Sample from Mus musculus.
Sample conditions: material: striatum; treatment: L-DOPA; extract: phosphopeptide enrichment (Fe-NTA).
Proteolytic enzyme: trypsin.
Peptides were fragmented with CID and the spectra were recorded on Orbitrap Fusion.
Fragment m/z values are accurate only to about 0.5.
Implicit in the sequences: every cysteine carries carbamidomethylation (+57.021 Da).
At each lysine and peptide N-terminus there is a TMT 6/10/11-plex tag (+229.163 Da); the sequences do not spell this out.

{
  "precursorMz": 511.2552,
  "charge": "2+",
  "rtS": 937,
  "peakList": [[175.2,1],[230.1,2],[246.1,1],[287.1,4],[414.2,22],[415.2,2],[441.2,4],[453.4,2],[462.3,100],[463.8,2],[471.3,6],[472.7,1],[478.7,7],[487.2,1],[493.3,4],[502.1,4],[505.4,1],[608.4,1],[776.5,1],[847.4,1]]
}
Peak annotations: 287.1 b1, 414.2 y4, 415.2 y4 13C, 441.2 b3, 462.3 precursor-H3PO4^2+, 502.1 precursor-H2O^2+, 847.4 b7
First choice: GPGS[Phospho]PAAR (confidence 99%)
Calculated mass: 1020.4956 Da
Error: +0.2 ppm
Backbone bonds with an ion: 4 of 7
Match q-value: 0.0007
From protein: Junction-mediating and -regulatory protein (Jmy, Q9QXM1)
Location: 72-79
Species: Mus musculus
Measured neutral mass: 1020.496 Da